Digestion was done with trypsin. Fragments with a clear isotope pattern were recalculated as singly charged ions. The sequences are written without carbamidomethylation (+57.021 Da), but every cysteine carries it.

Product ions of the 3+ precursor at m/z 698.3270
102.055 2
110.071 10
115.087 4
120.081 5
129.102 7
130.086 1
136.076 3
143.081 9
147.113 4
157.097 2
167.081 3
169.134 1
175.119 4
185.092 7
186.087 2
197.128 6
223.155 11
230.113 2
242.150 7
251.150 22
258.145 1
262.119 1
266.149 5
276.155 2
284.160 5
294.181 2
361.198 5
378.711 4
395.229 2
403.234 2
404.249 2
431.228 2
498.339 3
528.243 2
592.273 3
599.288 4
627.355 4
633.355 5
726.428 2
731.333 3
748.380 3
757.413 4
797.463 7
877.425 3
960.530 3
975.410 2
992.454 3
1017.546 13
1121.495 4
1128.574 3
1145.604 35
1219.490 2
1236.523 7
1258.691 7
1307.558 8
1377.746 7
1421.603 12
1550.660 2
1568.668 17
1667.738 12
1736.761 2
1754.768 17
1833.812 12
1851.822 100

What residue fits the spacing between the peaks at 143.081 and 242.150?
gap=99.069; residue=valine (V); residue mass=99.068

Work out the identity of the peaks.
[(102.06, "E immonium"), (115.09, "a2+"), (120.08, "F immonium"), (129.10, "y1-H2O+"), (130.09, "y1-NH3+"), (143.08, "b2+"), (147.11, "y1+"), (157.10, "internal-PS-CO"), (167.08, "internal-PS-H2O"), (169.13, "internal-VP-CO"), (185.09, "internal-PS"), (186.09, "internal-NA"), (197.13, "internal-VP"), (230.11, "internal-TQ"), (242.15, "b3+"), (258.15, "y2-H2O+"), (262.12, "internal-FN"), (266.15, "internal-VPS-H2O"), (276.16, "y2+"), (284.16, "internal-VPS"), (404.25, "y3+"), (431.23, "internal-PSVF"), (633.36, "y5+"), (748.38, "y6+"), (877.43, "y7+"), (992.45, "y8+"), (1121.50, "y9+"), (1219.49, "y10-NH3+"), (1236.52, "y10+"), (1307.56, "y11+"), (1421.60, "y12+"), (1550.66, "y13-H2O+"), (1568.67, "y13+"), (1667.74, "y14+"), (1736.76, "y15-H2O+"), (1754.77, "y15+"), (1833.81, "y16-H2O+"), (1851.82, "y16+")]

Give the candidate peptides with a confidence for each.
AAVPSVFNADEDEDTQKEK
Confidence: 99%

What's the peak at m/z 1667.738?
What appears at m/z 1667.738 is y14+, namely the last 14 residues (VFNADEDEDTQKEK), charge 1+.

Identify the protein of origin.
RNA-binding protein 25 isoform X1 (LOC104227436, A0A1U7WDD0, Nicotiana sylvestris), residues 700 to 718; the same sequence is also encoded elsewhere (other genes: 2).

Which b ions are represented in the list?
b2 and b3.

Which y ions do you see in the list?
y1, y2, y3, y5, y6, y7, y8, y9, y10, y11, y12, y13, y14, y15 and y16.